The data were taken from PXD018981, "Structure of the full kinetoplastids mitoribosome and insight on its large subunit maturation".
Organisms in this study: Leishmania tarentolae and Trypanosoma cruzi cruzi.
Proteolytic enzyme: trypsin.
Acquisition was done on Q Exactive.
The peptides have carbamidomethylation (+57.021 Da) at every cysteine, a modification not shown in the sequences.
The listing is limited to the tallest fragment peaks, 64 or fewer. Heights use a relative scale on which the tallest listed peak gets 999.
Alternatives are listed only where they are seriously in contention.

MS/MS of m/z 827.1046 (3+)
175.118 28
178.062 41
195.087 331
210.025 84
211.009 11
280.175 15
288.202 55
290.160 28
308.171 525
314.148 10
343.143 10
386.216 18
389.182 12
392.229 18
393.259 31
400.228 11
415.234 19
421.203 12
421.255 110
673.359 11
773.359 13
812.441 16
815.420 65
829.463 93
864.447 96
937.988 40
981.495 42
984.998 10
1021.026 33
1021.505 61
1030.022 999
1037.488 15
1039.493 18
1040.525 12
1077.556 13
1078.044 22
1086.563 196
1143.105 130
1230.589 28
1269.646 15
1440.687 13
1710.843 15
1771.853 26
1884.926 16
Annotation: 175.12 is y1+, 195.09 is b2+, 280.18 is a3+, 288.20 is y2+, 290.16 is b3-H2O+, 308.17 is b3+, 343.14 is internal PMN, 393.26 is a4+, 415.23 is y7++, 421.26 is b4+, 812.44 is y7-NH3+, 829.46 is y7+, 864.45 is y16++, 981.50 is y18++, 1021.03 is y19-H2O++, 1021.51 is y19-NH3++, 1030.02 is y19++, 1077.56 is y20-H2O++, 1078.04 is y20-NH3++, 1086.56 is y20++, 1143.11 is y21++, 1269.65 is y12-NH3+, 1710.84 is y16-NH3+
Plausible peptides:
1. GHLLPSFPMNVASAIDGRAQELR | 90%
Theoretical neutral mass: 2478.2802 Da
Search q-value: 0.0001
Order taken from the database: G1-H2, S6-F7, P8-D16, G17-E21